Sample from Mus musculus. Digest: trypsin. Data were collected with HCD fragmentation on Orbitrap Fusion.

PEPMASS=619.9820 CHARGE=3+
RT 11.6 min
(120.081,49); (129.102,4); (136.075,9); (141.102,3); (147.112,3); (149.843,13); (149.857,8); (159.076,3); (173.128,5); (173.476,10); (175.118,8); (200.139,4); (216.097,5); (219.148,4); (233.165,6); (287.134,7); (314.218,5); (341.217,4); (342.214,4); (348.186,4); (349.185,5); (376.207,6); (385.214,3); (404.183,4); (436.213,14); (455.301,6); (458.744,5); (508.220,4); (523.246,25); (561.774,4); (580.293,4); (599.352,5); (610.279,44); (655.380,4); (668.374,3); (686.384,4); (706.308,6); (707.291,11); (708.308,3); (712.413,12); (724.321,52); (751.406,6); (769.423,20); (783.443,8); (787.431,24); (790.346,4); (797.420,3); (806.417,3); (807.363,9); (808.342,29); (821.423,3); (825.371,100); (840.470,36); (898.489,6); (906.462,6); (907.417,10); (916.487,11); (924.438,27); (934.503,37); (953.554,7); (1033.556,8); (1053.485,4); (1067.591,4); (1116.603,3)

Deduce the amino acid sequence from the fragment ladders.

With m/z 619.9820 and charge 3+, the precursor has a neutral mass of 1856.924 Da.

The y-ion series, read from the C-terminus, with a start of 19.018 (water plus a proton):
y1 175.118: +156.100 = R
y3 349.185: +174.067 = a mass that would fit S + S
y4 436.213: +87.028 = S
y5 523.246: +87.033 = S
y6 610.279: +87.033 = S
y7 724.321: +114.042 = N
y8 825.371: +101.050 = T
y9 924.438: +99.067 = V
Last y ion to MH+: 933.49 = a gap, left open

For the b series, read from the N-terminus and start from a proton (1.007):
b? 342.214: +341.207 = a gap, left open
b? 455.301: +113.087 = L/I
b? 599.352: +144.051 = possibly G + S
b? 686.384: +87.032 = S
b? 787.431: +101.047 = T
b? 934.503: +147.072 = F

Partial sequence: {341.207}L{144.051}STFVTNSSS{174.067}R. Any L could be I.

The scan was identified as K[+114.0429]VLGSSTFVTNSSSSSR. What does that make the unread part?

The gap of 341.207 is K[+114.0429]V, calculated 341.206.
The gap of 144.051 is GS, calculated 144.053.
The gap of 174.067 is SS, calculated 174.064.
The peptide's calculated mass is 1856.923 Da.

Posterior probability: 99%
Ions assigned: 120.081: imm(F); 175.118: y1; 216.097: internal TN; 219.148: b3-H2O^2; 314.218: a2; 342.214: b2; 349.185: y3; 385.214: b7-H2O^2; 404.183: y8-H2O^2; 436.213: y4; 455.301: b3; 458.744: b8-H2O^2; 523.246: y5; 599.352: b5; 610.279: y6; 668.374: b6-H2O; 686.384: b6; 706.308: y7-H2O; 707.291: y7-NH3; 724.321: y7; 769.423: b7-H2O; 787.431: b7; 807.363: y8-H2O; 808.342: y8-NH3; 825.371: y8; 907.417: y9-NH3; 916.487: b8-H2O; 924.438: y9; 934.503: b8; 1053.485: y10-H2O; 1116.603: b10-H2O
Probable second peptide in the scan: TANLGAGAAQPLR (2+, m/z 620.34): 287.134: b3; 712.413: y7; 783.443: y8; 840.470: y9; 953.554: y10; 1067.591: y11